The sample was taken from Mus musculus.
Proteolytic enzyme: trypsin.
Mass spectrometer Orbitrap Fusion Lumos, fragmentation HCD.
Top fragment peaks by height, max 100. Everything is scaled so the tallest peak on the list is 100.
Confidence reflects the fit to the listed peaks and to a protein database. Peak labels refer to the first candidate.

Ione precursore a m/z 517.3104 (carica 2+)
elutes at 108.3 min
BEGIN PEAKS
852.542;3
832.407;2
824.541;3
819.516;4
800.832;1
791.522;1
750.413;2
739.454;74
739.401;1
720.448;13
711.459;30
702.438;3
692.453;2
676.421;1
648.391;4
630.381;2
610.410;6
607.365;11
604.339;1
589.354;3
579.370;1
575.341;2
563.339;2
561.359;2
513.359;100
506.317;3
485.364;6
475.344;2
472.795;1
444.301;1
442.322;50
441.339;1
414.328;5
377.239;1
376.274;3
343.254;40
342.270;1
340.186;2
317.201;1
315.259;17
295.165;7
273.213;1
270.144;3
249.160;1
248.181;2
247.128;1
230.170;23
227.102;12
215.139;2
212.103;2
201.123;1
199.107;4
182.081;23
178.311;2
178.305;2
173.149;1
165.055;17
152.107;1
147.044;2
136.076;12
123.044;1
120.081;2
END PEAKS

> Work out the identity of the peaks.
y1 at 182.081 | y2 at 295.165 | b1 at 343.254 | b2 at 442.322 | b3 at 513.359 | b4 at 610.410 | b5 at 739.454 | b6 at 852.542 | a1 at 315.259 | a2 at 414.328 | a3 at 485.364 | a5 at 711.459 | a6 at 824.541 | PE-CO internal at 199.107 | PE internal at 227.102 | PEL internal at 340.186 | immonium Y at 136.076 | cleaved tag at 230.170

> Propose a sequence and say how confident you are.
[TMT6plex]-IVAPELY - very high

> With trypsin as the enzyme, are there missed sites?
No missed cleavages.